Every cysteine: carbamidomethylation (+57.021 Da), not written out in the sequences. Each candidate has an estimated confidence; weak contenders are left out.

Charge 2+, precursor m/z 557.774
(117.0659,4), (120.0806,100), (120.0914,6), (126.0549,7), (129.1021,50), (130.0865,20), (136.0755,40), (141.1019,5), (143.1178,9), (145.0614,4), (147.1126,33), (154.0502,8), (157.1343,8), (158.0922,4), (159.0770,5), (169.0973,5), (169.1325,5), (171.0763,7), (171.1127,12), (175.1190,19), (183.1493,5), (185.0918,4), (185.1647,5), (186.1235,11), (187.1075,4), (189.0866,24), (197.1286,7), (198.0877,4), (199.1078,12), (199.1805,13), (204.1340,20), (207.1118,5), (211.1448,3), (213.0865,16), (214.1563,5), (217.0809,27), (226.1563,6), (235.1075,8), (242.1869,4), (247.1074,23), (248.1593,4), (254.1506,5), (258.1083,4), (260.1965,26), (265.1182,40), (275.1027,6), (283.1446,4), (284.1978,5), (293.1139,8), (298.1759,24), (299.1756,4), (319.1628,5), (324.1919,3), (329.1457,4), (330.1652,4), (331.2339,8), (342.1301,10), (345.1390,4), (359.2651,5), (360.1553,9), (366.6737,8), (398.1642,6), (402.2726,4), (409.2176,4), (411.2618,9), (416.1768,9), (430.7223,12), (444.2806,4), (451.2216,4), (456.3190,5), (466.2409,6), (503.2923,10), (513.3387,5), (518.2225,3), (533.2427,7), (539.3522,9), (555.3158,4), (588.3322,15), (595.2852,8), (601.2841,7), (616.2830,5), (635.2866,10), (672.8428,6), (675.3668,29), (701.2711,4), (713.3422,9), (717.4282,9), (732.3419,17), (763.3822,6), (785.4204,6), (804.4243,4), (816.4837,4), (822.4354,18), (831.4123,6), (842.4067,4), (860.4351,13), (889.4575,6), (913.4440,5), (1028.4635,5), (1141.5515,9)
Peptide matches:
1. EYFSGEAALK, probability 0.99
Mods: none
Theoretical neutral mass: 1113.5342 Da
Explained intensity: 40%
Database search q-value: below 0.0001
Observed mass: 1113.533 Da
Order not shown by the fragments: E1-Y2, G5-E6
Peaks accounted for:
* 120.08 = imm F
* 129.10 = y1-H2O+
* 130.09 = y1-NH3+
* 136.08 = imm Y
* 147.11 = y1+
* 242.19 = y2-H2O+
* 258.11 = internal GEA
* 260.20 = y2+
* 265.12 = a2+
* 275.10 = b2-H2O+
* 293.11 = b2+
* 329.15 = internal GEAA
* 331.23 = y3+
* 345.14 = internal SGEA
* 402.27 = y4+
* 588.33 = y6+
* 675.37 = y7+
* 804.42 = y8-H2O+
* 822.44 = y8+

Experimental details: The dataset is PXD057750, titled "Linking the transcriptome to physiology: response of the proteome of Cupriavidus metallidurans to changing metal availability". The specimen is from Cupriavidus metallidurans CH34. Sample conditions: medium: Tris-buffered mineral salt medium with sodium gluconate. The proteins had been digested by trypsin. The instrument was Orbitrap Exploris 480, and the fragmentation method was HCD.